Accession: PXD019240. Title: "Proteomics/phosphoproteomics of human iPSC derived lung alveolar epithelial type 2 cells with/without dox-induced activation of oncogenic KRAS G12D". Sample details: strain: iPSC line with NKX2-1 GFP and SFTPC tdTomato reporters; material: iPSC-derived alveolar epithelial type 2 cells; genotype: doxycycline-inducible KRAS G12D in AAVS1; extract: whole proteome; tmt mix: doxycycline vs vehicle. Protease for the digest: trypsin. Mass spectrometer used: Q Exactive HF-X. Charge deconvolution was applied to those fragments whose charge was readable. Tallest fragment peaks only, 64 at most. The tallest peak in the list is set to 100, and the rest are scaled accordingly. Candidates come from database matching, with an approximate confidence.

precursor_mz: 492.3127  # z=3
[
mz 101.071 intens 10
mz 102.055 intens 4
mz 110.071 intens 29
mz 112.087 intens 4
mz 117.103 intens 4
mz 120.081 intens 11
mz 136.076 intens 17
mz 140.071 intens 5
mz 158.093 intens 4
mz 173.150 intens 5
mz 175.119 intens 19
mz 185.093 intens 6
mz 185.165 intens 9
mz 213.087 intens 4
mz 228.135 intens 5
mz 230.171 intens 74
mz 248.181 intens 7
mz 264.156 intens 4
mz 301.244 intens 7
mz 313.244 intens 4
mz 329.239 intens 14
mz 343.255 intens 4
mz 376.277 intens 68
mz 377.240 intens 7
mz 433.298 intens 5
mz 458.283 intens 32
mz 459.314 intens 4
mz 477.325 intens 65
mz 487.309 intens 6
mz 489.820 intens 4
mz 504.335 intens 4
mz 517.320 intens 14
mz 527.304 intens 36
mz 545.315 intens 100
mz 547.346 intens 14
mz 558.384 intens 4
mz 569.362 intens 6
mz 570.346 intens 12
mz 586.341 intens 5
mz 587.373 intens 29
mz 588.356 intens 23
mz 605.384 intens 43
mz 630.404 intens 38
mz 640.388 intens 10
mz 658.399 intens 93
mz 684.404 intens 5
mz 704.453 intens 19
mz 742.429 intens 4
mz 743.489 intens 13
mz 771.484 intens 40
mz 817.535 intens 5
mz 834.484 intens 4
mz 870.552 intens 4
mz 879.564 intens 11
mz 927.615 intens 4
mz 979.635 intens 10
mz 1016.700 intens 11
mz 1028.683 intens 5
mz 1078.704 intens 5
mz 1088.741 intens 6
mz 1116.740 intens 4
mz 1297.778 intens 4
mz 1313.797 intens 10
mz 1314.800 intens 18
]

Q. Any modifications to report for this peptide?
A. Yes, report a TMT 6/10/11-plex tag on the N-terminus, succinylation on K1 and a TMT 6/10/11-plex tag on K8.

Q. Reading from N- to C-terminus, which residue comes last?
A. It is lysine (K).

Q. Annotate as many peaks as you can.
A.
101.07 → imm. Q
228.14 → internal VQ
230.17 → tag ion
264.16 → b(2)-H2O²⁺
376.28 → y(1)
377.24 → b(4)-H2O²⁺
458.28 → b(1)
459.31 → y(2)-H2O
477.33 → y(2)
517.32 → a(2)
527.30 → b(2)-H2O
545.32 → b(2)
587.37 → y(3)-H2O
588.36 → y(3)-NH3
605.38 → y(3)
630.40 → a(3)
640.39 → b(3)-H2O
658.40 → b(3)
704.45 → y(4)
743.49 → a(4)
771.48 → b(4)
817.54 → y(5)
870.55 → b(5)

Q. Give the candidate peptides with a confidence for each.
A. (tmt)-K(succ)SLLVQTK(tmt)
Reliability: fairly high, 90%

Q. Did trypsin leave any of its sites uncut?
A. Zero missed sites.

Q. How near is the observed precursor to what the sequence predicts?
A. The theoretical m/z is 492.3130, which gives an error of -0.6 ppm.

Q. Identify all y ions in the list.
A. y1, y2, y3, y4 and y5.

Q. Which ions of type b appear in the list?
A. b1, b2, b3, b4 and b5.